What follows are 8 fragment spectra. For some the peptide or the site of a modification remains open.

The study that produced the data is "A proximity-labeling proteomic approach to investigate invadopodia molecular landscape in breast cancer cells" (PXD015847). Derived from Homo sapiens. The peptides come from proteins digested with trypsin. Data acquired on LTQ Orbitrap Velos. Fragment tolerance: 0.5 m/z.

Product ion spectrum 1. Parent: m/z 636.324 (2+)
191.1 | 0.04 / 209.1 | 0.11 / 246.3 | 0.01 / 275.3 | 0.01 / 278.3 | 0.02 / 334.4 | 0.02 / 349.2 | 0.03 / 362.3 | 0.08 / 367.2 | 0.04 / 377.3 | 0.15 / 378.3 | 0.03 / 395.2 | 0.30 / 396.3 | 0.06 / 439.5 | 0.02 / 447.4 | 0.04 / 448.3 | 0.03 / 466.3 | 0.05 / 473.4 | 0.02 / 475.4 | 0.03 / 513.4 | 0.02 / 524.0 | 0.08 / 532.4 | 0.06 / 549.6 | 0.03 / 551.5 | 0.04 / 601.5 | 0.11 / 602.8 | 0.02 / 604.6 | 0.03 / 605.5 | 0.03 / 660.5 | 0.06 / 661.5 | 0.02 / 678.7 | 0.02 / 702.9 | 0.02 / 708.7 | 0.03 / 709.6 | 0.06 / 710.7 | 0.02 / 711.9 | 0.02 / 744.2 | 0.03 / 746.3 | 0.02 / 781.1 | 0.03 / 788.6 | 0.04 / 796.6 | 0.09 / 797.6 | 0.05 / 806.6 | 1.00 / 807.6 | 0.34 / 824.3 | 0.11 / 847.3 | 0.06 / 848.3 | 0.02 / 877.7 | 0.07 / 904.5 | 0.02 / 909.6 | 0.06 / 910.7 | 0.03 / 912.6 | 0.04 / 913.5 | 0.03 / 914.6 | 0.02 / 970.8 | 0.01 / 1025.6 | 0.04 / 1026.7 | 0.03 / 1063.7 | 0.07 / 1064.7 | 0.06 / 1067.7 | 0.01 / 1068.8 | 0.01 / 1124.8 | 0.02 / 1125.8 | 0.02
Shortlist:
- KHQ(deam)AAMEKEAK (70%)
Observed mass: 1270.633 Da
Identified fragments: 806.6 -> y7 | 807.6 -> y7 13C | 395.2 -> b3 | 377.3 -> b3-H2O | 877.7 -> y8 | 396.3 -> b3 13C | 367.2 -> a3 | 788.6 -> y7-H2O | 604.6 -> y5 | 475.4 -> y4 | 439.5 -> y8++

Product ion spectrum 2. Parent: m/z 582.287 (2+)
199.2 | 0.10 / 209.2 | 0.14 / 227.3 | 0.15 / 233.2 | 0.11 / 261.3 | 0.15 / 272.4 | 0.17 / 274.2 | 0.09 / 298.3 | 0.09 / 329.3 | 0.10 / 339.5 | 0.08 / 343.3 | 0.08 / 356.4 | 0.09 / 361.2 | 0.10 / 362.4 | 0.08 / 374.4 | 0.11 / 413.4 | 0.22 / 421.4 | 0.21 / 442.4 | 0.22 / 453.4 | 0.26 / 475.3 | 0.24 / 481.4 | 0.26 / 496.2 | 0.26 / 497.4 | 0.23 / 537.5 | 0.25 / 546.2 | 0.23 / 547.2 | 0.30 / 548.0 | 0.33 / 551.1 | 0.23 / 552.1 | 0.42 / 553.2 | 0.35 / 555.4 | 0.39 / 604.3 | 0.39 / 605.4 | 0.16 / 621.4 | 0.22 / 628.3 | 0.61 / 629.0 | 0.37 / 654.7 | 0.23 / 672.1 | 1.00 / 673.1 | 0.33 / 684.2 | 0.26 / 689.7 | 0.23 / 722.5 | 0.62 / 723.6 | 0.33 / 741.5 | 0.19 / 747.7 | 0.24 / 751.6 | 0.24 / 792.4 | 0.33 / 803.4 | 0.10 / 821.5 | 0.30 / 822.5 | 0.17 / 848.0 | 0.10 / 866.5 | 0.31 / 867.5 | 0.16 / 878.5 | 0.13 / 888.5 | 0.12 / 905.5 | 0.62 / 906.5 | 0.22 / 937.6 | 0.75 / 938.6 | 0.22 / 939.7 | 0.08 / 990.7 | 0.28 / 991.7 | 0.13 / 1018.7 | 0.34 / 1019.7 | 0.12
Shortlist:
- (ac)-LAADFENSVR (85%)
Modifications: acetylation on the N-terminus; Calculated mass: 1162.5619 Da; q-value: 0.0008; Observed mass: 1162.559 Da
Identified fragments: 937.6 -> y8 | 604.3 -> y5 | 866.5 -> y7 | 475.3 -> y4 | 751.6 -> y6 | 413.4 -> b4 | 938.6 -> y8 13C | 605.4 -> y5 13C | 867.5 -> y7 13C | 227.3 -> b2 | 209.2 -> b2-H2O | 199.2 -> a2 | 803.4 -> b7 | 361.2 -> y3 | 274.2 -> y2 | 298.3 -> b3 | 343.3 -> y3-H2O

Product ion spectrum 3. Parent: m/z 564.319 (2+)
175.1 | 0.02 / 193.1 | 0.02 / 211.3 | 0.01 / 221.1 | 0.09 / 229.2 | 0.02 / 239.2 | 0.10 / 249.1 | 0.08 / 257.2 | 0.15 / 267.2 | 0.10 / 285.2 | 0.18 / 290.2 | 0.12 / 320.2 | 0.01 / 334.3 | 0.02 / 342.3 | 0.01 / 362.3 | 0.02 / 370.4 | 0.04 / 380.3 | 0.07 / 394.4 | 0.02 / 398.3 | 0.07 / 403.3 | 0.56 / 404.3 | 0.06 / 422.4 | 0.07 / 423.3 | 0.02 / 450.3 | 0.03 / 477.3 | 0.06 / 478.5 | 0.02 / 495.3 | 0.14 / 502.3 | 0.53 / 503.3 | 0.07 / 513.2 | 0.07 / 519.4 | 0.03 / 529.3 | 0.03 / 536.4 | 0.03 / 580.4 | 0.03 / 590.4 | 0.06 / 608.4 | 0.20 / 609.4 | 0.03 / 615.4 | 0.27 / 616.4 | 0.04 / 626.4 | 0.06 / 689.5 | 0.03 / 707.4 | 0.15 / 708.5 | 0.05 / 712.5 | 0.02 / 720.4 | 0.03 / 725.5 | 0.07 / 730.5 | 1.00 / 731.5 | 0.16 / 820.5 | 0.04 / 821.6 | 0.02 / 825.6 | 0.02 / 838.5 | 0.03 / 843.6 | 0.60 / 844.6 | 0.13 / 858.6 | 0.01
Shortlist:
- (ac)-EIIDLVLDR (50%)
Observed mass: 1126.623 Da
Identified fragments: 730.5 -> y6 | 843.6 -> y7 | 403.3 -> y3 | 502.3 -> y4 | 615.4 -> y5 | 608.4 -> b5-H2O | 285.2 -> b2 | 731.5 -> y6 13C | 257.2 -> a2 | 707.4 -> b6-H2O | 495.3 -> b4-H2O | 844.6 -> y7 13C | 290.2 -> y2 | 267.2 -> b2-H2O | 398.3 -> b3 | 503.3 -> y4 13C | 725.5 -> b6 | 513.2 -> b4 | 380.3 -> b3-H2O | 422.4 -> y7++ | 626.4 -> b5 | 404.3 -> y3 13C | 708.5 -> b6-H2O 13C | 616.4 -> y5 13C | 370.4 -> a3 | 820.5 -> b7-H2O | 609.4 -> b5-H2O 13C | 838.5 -> b7 | 825.6 -> y7-H2O | 712.5 -> y6-H2O | 821.6 -> b7-H2O 13C

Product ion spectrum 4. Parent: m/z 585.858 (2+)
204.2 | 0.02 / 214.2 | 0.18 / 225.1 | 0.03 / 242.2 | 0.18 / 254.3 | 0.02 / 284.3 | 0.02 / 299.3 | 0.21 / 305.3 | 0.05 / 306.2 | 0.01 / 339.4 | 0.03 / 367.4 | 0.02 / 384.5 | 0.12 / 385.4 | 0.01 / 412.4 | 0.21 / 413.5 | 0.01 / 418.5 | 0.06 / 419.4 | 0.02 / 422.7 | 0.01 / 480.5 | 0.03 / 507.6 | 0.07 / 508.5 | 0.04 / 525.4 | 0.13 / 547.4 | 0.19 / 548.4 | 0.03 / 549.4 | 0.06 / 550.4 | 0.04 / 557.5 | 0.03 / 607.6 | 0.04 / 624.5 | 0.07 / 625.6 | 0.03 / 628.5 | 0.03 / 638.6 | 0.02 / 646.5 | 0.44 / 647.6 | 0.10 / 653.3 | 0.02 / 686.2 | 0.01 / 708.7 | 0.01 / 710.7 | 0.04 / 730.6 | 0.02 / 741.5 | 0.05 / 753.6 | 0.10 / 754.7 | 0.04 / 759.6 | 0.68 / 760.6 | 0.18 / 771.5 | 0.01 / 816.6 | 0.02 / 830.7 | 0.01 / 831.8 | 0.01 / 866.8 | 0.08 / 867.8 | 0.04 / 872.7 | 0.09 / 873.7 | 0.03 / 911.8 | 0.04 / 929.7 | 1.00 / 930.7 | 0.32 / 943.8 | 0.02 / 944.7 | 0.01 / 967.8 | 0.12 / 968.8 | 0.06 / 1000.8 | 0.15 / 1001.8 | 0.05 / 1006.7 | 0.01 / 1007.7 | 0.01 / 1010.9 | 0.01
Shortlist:
- (cam)-LAGILVELTGK (85%)
Modifications: carbamidomethylation on the N-terminus; Calculated mass: 1169.7020 Da; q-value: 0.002; Observed mass: 1169.701 Da
Identified fragments: 929.7 -> y9 | 759.6 -> y7 | 646.5 -> y6 | 930.7 -> y9 13C | 299.3 -> b3 | 412.4 -> b4 | 547.4 -> y5 | 214.2 -> a2 | 760.6 -> y7 13C | 242.2 -> b2 | 1000.8 -> y10 | 525.4 -> b5 | 384.5 -> a4 | 967.8 -> b9 | 753.6 -> b7 | 647.6 -> y6 13C | 872.7 -> y8 | 866.8 -> b8 | 624.5 -> b6 | 418.5 -> y4 | 968.8 -> b9 13C | 741.5 -> y7-H2O | 305.3 -> y3 | 1001.8 -> y10 13C | 607.6 -> b6-NH3 | 867.8 -> b8 13C | 754.7 -> b7 13C | 911.8 -> y9-H2O | 628.5 -> y6-H2O | 548.4 -> y5 13C | 873.7 -> y8 13C | 625.6 -> b6 13C | 204.2 -> y2 | 419.4 -> y4 13C | 413.5 -> b4 13C | 1006.7 -> b10-H2O

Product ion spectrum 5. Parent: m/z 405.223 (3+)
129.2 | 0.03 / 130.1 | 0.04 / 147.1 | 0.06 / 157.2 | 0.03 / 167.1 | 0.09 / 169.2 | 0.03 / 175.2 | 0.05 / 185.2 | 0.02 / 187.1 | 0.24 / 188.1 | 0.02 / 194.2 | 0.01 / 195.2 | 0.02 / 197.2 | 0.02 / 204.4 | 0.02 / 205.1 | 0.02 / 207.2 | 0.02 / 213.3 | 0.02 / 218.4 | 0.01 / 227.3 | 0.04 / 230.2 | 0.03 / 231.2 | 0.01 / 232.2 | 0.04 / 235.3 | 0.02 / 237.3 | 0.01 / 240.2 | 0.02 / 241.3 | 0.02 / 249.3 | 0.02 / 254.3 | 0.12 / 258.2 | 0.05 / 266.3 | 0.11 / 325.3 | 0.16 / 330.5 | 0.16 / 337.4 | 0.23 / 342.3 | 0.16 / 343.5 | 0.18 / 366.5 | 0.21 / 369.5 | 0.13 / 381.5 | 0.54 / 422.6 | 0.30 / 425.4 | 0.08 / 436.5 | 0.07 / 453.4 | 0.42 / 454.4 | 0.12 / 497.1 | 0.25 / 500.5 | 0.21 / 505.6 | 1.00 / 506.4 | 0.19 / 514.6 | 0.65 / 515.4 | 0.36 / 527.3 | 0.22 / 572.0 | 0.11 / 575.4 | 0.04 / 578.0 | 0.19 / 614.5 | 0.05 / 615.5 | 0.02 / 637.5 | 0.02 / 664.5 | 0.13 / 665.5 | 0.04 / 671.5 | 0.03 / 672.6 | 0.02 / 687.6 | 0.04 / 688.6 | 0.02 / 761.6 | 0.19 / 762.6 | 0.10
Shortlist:
- RPAQPHRPSPA (99%)
Modifications: none; Calculated mass: 1212.6476 Da; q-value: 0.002; Observed mass: 1212.647 Da; Peptide ends: one end was not made by the enzyme
Identified fragments: 505.6 -> b9-H2O++ | 514.6 -> b9++ | 381.5 -> y7++ | 453.4 -> b4 | 422.6 -> b7++ | 187.1 -> y2 | 527.3 -> y5 | 761.6 -> y7 | 343.5 -> b9+++ | 325.3 -> b3 | 664.5 -> y6 | 254.3 -> b2 | 454.4 -> b4 13C | 762.6 -> y7 13C | 425.4 -> a4 | 227.3 -> b4++ | 665.5 -> y6 13C | 687.6 -> b6 | 129.2 -> a1 | 169.2 -> y2-H2O | 688.6 -> b6 13C

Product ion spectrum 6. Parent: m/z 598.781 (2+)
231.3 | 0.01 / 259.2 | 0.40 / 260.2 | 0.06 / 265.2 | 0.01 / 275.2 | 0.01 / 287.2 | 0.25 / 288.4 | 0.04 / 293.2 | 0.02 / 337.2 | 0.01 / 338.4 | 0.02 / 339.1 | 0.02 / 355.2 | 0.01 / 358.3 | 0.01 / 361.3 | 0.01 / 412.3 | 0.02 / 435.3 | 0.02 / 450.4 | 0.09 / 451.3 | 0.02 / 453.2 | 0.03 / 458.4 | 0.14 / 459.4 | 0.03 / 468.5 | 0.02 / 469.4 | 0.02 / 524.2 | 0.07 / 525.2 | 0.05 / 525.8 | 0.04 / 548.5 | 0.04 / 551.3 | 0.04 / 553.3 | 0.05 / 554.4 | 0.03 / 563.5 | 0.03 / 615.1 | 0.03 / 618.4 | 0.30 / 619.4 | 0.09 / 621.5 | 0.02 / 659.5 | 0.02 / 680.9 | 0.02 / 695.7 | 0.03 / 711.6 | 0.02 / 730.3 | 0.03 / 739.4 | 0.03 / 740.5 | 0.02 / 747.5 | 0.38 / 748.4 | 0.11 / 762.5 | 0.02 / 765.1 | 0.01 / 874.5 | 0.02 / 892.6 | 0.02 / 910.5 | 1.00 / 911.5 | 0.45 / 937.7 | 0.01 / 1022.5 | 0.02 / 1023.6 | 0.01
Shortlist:
- (+26)-FLYEC(cam)PWR (70%)
Observed mass: 1195.547 Da
Identified fragments: 910.5 -> y6 | 911.5 -> y6 13C | 259.2 -> a2 | 747.5 -> y5 | 618.4 -> y4 | 287.2 -> b2 | 458.4 -> y3 | 748.4 -> y5 13C | 619.4 -> y4 13C | 450.4 -> b3 | 739.4 -> b5 | 459.4 -> y3 13C | 451.3 -> b3 13C | 892.6 -> y6-H2O | 361.3 -> y2

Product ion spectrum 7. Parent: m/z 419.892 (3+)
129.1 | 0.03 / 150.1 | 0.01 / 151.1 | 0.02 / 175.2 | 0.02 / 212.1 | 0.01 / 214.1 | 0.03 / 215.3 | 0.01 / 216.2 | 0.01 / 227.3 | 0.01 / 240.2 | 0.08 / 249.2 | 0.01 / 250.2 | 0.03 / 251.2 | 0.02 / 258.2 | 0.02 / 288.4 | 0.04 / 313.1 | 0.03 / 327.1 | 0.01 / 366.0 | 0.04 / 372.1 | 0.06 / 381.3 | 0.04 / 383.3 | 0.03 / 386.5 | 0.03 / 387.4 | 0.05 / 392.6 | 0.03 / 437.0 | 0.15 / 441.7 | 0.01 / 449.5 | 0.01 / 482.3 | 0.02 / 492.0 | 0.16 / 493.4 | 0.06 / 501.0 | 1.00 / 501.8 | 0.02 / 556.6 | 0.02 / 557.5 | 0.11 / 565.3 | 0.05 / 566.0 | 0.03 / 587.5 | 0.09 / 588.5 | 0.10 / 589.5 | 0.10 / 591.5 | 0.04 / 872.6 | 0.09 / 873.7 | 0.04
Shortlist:
- QQQMAALTKE(-h2o)K (60%)
- QQQMAALT(-h2o)KEK (10%)
Observed mass: 1256.654 Da
Identified fragments (top candidate): 501.0 -> b9++ | 492.0 -> b9-H2O++ | 437.0 -> b8++ | 872.6 -> b8 | 587.5 -> b5 | 372.1 -> y7++ | 565.3 -> y10++ | 258.2 -> y2

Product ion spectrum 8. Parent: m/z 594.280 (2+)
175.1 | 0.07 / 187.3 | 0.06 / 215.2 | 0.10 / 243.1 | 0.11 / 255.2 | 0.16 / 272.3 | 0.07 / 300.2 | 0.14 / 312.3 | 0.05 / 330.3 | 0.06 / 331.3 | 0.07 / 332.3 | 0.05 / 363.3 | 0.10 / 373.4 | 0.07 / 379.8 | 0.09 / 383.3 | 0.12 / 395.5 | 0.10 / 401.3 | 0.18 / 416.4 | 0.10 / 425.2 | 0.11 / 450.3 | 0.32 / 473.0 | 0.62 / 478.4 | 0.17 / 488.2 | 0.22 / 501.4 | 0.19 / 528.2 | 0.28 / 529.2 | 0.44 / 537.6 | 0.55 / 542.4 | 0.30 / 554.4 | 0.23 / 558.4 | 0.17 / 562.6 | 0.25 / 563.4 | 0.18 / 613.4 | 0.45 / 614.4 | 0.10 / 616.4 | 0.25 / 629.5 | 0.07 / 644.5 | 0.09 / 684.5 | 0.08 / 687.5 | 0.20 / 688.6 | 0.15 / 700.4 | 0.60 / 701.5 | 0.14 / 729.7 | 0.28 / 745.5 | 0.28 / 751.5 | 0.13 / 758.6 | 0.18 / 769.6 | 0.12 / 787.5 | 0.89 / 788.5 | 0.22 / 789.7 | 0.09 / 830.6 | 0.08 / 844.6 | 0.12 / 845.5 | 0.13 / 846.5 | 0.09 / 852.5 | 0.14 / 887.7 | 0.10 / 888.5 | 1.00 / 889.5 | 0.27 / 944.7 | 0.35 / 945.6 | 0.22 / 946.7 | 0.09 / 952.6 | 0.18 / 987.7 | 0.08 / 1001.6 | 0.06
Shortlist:
- N(deam)AITSSYSSTR (95%)
Modifications: deamidation on N1; Calculated mass: 1186.5466 Da; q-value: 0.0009; Observed mass: 1186.545 Da
Identified fragments: 888.5 -> y8 | 787.5 -> y7 | 700.4 -> y6 | 613.4 -> y5 | 450.3 -> y4 | 889.5 -> y8 13C | 788.5 -> y7 13C | 488.2 -> b5 | 501.4 -> y9++ | 401.3 -> b4 | 558.4 -> b6-NH3 | 701.5 -> y6 13C | 300.2 -> b3 | 383.3 -> b4-H2O | 614.4 -> y5 13C | 363.3 -> y3 | 175.1 -> y1 | 373.4 -> a4 | 272.3 -> a3 | 1001.6 -> y9 | 187.3 -> b2